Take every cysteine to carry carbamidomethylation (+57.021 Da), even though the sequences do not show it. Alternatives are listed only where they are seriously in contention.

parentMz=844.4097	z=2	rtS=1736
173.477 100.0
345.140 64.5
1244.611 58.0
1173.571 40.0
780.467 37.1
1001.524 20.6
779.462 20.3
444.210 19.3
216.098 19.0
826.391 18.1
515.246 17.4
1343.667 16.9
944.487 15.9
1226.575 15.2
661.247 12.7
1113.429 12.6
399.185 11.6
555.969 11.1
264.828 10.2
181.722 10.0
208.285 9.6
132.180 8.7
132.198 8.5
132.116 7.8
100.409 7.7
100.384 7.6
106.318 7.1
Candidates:
1. TNEVAGDGTTTATVLTH | 0.90
PTMs: none
Chemical formula: C69H114N20O29
Error: -0.7 ppm
Share of listed intensity explained: 44%
Bonds covered: 5 of 16
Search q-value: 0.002
Termini: one end was not made by the enzyme
Fragment annotation:
| m/z | ion |
|---|---|
| 216.098 | b_2 |
| 345.140 | b_3 |
| 444.210 | b_4 |
| 515.246 | b_5 |
| 1001.524 | y_10 |
| 1173.571 | y_12 |
| 1244.611 | y_13 |
| 1343.667 | y_14 |

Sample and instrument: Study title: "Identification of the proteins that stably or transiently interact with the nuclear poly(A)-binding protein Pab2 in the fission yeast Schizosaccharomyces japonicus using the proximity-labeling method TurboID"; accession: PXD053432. Source species: Schizosaccharomyces japonicus. Sample conditions: material: vegetative cells; genotype: Pab2-TurboID fusion; treatment: bait: Pab2-TurboID proximity labeling; extract: streptavidin enrichment of biotinylated proteins. Proteins were digested with trypsin. Data were collected with HCD fragmentation on Orbitrap Fusion.